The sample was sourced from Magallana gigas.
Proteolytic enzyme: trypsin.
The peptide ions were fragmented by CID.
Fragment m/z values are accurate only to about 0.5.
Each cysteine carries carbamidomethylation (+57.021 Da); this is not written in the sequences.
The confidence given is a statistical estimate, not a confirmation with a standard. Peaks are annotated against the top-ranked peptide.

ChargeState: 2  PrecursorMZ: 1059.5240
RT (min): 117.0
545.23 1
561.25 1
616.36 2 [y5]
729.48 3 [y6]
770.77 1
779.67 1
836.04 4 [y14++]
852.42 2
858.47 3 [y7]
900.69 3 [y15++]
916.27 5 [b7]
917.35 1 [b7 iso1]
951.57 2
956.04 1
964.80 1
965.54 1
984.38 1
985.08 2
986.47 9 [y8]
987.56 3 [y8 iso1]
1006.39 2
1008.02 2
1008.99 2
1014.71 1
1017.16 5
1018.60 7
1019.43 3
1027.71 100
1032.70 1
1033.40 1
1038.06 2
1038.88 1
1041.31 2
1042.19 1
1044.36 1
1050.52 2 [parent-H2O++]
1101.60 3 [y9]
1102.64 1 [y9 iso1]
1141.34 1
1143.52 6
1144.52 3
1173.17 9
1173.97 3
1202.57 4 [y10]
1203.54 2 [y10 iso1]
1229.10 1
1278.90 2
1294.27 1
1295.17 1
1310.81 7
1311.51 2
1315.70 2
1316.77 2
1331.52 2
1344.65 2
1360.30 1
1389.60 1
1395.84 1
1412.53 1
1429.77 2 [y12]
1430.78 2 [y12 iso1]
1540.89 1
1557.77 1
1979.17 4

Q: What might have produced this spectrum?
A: [+42.0106]-M[+15.9949]EEIQNLTDKELAEQLR - 0.99

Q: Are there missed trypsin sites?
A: No cut occurred after K10, so the count is 1.

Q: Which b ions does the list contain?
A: b7.

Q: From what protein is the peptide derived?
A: LEM domain-containing protein (A0A8W8LRI5), residues 1 to 17.

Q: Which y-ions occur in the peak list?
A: y5, y6, y7, y8, y9, y10, y12, y14 and y15.